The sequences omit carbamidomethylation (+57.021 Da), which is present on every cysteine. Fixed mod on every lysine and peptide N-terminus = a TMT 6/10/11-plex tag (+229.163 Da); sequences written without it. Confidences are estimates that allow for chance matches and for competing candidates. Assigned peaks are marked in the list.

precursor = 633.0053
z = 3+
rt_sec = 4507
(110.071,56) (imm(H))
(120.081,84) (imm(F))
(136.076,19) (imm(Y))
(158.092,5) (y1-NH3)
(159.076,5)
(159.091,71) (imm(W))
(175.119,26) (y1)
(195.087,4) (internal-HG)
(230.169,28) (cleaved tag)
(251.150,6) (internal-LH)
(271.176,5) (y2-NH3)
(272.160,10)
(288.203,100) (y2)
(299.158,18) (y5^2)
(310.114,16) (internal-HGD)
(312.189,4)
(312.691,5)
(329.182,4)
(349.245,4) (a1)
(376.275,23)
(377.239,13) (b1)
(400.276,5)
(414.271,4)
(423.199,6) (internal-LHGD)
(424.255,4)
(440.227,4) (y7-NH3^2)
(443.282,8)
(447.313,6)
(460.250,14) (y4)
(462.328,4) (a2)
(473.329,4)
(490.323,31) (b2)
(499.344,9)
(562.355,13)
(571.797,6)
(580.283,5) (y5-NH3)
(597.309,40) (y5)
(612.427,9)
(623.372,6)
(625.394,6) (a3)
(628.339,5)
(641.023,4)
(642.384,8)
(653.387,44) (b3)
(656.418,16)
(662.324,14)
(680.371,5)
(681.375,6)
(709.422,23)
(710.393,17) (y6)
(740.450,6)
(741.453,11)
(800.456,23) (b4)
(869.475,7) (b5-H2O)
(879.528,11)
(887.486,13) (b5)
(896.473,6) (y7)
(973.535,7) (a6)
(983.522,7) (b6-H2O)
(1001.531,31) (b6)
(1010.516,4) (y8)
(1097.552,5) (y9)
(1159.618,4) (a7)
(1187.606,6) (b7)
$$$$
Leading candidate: FLYFSNWLHGDIR
Confidence in the match: near certain, 99%
PTMs: only the fixed ones
Monoisotopic mass: 1895.9885 Da
Precursor error: +2.9 ppm
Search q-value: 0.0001
Precursor neutral mass: 1895.994 Da
Residues the ladder does not order: G10-D11

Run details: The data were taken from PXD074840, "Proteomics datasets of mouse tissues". Source organism: Mus musculus. The sample: strain: C57BL/6N; sex: male and female mixed in TMT set. The protein sample was treated with trypsin for digestion. The instrument in this experiment was Orbitrap Exploris 240; ions were fragmented by HCD.